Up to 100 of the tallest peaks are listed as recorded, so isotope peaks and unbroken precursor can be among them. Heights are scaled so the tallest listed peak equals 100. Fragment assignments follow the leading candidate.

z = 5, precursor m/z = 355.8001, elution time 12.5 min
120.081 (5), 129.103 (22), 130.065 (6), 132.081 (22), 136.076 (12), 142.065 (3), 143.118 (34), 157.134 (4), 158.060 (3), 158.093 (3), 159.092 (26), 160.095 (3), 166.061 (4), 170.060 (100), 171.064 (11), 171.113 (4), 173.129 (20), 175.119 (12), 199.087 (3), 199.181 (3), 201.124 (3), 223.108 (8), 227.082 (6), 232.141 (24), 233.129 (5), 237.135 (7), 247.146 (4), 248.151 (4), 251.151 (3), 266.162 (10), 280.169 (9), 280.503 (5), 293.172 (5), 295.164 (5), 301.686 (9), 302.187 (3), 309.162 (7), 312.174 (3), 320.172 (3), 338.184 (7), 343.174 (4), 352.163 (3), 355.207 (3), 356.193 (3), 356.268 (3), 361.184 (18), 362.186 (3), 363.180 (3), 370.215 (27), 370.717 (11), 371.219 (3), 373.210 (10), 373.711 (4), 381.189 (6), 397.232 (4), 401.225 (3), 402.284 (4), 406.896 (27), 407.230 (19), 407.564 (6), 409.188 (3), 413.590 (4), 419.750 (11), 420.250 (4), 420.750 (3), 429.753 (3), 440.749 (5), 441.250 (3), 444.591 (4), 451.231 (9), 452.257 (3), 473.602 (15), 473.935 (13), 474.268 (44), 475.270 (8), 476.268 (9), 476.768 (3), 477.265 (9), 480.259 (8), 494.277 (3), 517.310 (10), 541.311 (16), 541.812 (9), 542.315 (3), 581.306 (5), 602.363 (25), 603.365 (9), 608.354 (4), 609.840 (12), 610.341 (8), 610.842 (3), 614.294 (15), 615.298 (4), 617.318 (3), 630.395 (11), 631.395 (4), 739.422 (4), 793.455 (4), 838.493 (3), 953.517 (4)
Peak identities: 175.12 is y1 +R, 232.14 is y2 +G, 361.18 is y3 +E, 474.27 is y4 +I, 602.36 is y5 +K, 301.69 is y5^2+, 739.42 is y6 +H, 370.22 is y6^2+, 247.15 is y6^3+, 838.49 is y7 +V, 419.75 is y7^2+, 280.17 is y7^3+, 953.52 is y8 +D, 477.27 is y8^2+, 541.31 is y9^2+ +K, 609.84 is y10^2+ +H, 406.90 is y10^3+, 444.59 is y11^3+ +L, 473.60 is y12^3+ +S, 158.09 is y1-NH3, 343.17 is y3-H2O, 293.17 is y5-NH3^2+, 320.17 is internal SLH-H2O, 338.18 is internal SLH, 352.16 is internal DVH, 381.19 is internal HKD, 480.26 is internal HKDV, 494.28 is internal LHKD, 159.09 is immonium W, 160.10 is immonium W iso1, 280.50 is y7^3+ iso1, 302.19 is y5^2+ iso1, 362.19 is y3 iso1, 370.72 is y6^2+ iso1, 371.22 is y6^2+ iso2, 407.23 is y10^3+ iso1, 407.56 is y10^3+ iso2, 420.25 is y7^2+ iso1, 420.75 is y7^2+ iso2, 473.94 is y12^3+ iso1, 475.27 is y4 iso1, 541.81 is y9^2+ iso1, 542.32 is y9^2+ iso2, 603.37 is y5 iso1, 610.34 is y10^2+ iso1, 610.84 is y10^2+ iso2
Best match: WGLSLHKDVHKIEGR - confident
Chemical formula: C80H127N25O21
Error: +0.2 ppm
Backbone bonds with an ion: 12 of 14
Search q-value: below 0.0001
Neutral mass: 1773.964 Da
Apparently also in the isolation window: LASYLDKVR, charge 3, m/z 355.54; its peaks: 402.28 is y3, 517.31 is y4, 630.40 is y5, 793.46 is y6

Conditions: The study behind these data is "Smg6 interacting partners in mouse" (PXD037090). The specimen is from Mus musculus. Sample conditions: material: chromatoid body from testis; genotype: control (Smg6 floxed, Ngn3-Cre negative); extract: DDX4 immunoprecipitation (chromatoid body isolation). The enzyme used for digestion was trypsin. MS instrument: LTQ Orbitrap Elite | fragmentation: HCD.